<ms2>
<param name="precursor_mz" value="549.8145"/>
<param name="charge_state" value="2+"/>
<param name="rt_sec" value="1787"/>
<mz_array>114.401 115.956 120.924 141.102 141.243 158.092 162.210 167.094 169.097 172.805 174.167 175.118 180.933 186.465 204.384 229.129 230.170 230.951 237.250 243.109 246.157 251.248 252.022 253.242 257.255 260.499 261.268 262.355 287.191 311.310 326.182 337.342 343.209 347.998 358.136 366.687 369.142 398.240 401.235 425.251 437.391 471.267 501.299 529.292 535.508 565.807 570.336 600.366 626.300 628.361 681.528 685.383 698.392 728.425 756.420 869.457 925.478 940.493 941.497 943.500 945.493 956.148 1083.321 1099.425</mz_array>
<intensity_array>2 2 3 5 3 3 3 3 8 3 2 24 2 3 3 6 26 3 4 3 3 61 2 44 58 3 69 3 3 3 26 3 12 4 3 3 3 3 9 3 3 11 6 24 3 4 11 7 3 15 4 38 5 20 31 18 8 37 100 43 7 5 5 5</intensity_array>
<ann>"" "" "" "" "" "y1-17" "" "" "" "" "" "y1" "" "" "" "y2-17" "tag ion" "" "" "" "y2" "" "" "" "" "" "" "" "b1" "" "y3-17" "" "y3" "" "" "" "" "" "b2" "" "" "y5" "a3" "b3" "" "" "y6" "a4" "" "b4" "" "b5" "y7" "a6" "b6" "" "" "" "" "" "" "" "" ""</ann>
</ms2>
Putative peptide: [TMT6plex]-GNQVGAPAR (99%)
Elemental formula: C43[13C]4H80N15[15N]O14; Theoretical neutral mass: 1097.6144 Da; Precursor mass error: +0.0 ppm; Matched intensity: 33%; Stretches of unproven order: none

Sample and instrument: Source species: Mytilus galloprovincialis. Recorded for this sample: run type: fraction series; material: gills; mixed conditions: control, solvent control (acetone) and TDCPP 10 µg/L at 7 and 28 days; extract: high pH reversed-phase peptide fraction; fraction: fraction 4. enzyme=trypsin. Measurements were performed with LTQ Orbitrap Elite as the instrument.